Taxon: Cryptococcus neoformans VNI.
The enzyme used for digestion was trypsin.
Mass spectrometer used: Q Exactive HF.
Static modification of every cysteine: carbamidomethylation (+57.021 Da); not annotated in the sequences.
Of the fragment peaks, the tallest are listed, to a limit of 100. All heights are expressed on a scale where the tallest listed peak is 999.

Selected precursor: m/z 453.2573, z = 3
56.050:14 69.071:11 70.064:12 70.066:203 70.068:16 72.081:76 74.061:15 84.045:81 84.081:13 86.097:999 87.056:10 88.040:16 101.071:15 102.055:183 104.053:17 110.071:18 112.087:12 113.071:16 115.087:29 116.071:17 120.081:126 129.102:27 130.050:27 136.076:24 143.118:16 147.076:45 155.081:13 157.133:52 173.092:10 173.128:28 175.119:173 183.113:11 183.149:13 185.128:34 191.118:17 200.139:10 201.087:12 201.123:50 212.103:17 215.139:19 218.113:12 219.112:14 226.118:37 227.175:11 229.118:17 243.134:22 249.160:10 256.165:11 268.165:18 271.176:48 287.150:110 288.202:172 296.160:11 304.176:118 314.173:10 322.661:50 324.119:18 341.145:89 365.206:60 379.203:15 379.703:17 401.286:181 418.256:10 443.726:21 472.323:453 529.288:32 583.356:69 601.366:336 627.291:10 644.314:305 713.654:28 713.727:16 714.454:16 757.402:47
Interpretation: TEGIKDIEAILR
ID confidence: 50%
Alternatives: TPTGMRLEAILR, 15%; other, 35%
The evidence is split between these peptides.
Observed mass: 1356.750 Da
Ion assignments, assuming the first:
74.061: a1
84.045: imm E-H2O
84.081: imm K-NH3
86.097: imm L/I
88.040: imm D
102.055: imm E
112.087: imm R-NH3
157.133: AI-CO internal
173.092: EA-CO internal
175.119: y1
185.128: AI internal
201.087: EA internal
201.123: DI-CO internal
215.139: IE-CO internal
227.175: IL internal
229.118: DI internal
243.134: IE internal
271.176: y2-NH3
288.202: y2
322.661: b6++
379.203: b7++
401.286: y3
443.726: b8++
472.323: y4
529.288: b5
583.356: y5-H2O
601.366: y5
627.291: b6-NH3
644.314: b6
714.454: y6
757.402: b7